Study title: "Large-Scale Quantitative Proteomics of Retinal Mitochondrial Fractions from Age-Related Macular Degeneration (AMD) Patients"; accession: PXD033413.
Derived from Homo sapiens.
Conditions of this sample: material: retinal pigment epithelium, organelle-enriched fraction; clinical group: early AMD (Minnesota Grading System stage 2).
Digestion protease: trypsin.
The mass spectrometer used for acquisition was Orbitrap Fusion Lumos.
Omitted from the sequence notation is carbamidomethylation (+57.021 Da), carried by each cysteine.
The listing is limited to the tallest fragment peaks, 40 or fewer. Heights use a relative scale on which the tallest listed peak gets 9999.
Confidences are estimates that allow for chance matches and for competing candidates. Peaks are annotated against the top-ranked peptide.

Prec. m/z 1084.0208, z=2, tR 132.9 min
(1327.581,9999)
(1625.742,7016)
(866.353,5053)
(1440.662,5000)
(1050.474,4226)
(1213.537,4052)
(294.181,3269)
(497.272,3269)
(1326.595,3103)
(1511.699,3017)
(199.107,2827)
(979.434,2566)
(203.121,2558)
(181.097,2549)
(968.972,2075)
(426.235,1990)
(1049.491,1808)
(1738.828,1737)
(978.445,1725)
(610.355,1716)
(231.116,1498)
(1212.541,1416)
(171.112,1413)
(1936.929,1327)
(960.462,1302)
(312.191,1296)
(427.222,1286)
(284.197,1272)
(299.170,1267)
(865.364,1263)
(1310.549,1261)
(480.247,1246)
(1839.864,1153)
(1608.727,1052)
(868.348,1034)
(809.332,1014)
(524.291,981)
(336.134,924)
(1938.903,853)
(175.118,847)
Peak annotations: 175.12 (y1 +R) | 809.33 (y6) | 866.35 (y7 +G) | 979.43 (y8 +L) | 1050.47 (y9 +A) | 1213.54 (y10 +Y) | 1327.58 (y11 +N) | 1440.66 (y12 +I) | 1511.70 (y13 +A) | 1625.74 (y14 +N) | 1738.83 (y15 +I) | 1839.86 (y16 +T) | 1936.93 (y17 +P) | 968.97 (y17++) | 231.12 (b2 +MV) | 1310.55 (y11-NH3) | 1608.73 (y14-NH3) | 960.46 (y17-NH3++) | 524.29 (b5-H2O) | 203.12 (a2) | 171.11 (int(LG)) | 181.10 (int(PT-H2O)) | 199.11 (int(PT)) | 294.18 (int(PTI-H2O)) | 299.17 (int(INA)) | 312.19 (int(PTI)) | 426.24 (int(PTIN)) | 497.27 (int(PTINA)) | 610.36 (int(PTINAI))
Best match: MVPTINAINYALGN[+0.9840]EMVCR
Estimated confidence: 90%
Error: -0.1 ppm
Source protein: RPE-retinal G protein-coupled receptor (RGR, P47804)
Protein positions: 256-274
Protein's organism: Homo sapiens
Residues whose order the peaks leave open: M1-V2, N14-C18